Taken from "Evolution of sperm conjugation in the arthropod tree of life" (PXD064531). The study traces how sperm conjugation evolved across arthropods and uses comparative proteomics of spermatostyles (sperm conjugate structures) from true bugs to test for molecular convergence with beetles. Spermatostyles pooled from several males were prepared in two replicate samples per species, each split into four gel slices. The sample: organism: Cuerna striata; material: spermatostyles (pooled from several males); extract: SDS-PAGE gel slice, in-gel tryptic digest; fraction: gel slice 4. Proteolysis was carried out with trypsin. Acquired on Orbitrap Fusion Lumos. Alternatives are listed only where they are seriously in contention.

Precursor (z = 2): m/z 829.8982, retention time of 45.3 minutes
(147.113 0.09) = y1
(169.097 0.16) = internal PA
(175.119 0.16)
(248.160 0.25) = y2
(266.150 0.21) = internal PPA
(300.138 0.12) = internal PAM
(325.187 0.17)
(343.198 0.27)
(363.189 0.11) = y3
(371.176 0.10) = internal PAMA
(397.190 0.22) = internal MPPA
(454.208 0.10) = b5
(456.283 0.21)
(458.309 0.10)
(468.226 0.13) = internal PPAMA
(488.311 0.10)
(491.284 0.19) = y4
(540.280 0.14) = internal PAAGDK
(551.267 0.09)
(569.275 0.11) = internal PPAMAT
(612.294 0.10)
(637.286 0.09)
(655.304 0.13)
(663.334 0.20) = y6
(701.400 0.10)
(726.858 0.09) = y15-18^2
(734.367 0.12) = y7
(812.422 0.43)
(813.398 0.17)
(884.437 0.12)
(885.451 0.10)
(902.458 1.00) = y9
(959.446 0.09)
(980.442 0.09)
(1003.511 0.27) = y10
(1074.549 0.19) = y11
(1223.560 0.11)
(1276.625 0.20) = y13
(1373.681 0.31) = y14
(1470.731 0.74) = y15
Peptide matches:
  GMPPAMATPAAGDKDTK, confident, 99%
Modifications: none
Backbone bonds with an ion: 13 of 16
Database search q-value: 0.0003
Measured neutral mass: 1657.782 Da
Residues the ladder does not order: G1-M2, P9-A10, G12-D13